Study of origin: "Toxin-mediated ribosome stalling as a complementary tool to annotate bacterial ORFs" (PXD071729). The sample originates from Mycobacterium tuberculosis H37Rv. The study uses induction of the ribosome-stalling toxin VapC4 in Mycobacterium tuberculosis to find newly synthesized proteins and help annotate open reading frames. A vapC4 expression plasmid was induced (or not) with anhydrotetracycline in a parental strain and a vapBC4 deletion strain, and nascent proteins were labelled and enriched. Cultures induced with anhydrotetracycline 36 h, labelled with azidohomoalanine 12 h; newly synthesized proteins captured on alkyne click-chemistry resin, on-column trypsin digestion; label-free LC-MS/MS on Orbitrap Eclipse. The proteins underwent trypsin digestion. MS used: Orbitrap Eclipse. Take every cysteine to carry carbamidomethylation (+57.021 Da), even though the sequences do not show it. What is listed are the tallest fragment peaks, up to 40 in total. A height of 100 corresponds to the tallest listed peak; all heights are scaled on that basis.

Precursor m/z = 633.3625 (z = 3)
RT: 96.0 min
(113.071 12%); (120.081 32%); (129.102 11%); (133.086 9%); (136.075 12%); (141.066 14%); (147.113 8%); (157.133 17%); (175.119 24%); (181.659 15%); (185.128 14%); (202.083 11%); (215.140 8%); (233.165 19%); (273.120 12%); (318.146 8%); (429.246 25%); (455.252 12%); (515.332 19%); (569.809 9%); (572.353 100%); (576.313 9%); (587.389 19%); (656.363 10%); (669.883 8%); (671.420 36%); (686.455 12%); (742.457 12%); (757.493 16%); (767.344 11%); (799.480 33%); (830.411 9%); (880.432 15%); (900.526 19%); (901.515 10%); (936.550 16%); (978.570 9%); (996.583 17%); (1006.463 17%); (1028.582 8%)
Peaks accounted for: 175.119 y1+ | 515.332 y5+ | 572.353 y6+ | 671.420 y7+ | 742.457 y8+ | 799.480 y9+ | 900.526 y10+ | 1028.582 y12+ | 185.128 b2+ | 656.363 b7+ | 157.133 a2+ | 215.140 internal IT
Putative peptide: LADGTVVITGATGAVGGVLAR (confidence 99%)
Mods: none
Chemical formula: C82H144N24O27
Calculated mass: 1897.0633 Da
Intensity explained: 44%
Bonds covered: 10 of 20
Protein: Putative inactive phenolphthiocerol synthesis polyketide synthase type I Pks1 (pks1, P96285)
Residues: 1225-1245
Taxon: Mycobacterium tuberculosis
Residues whose order the peaks leave open: L1-A2, D3-V7, I8-T9, G10-A11, G17-A20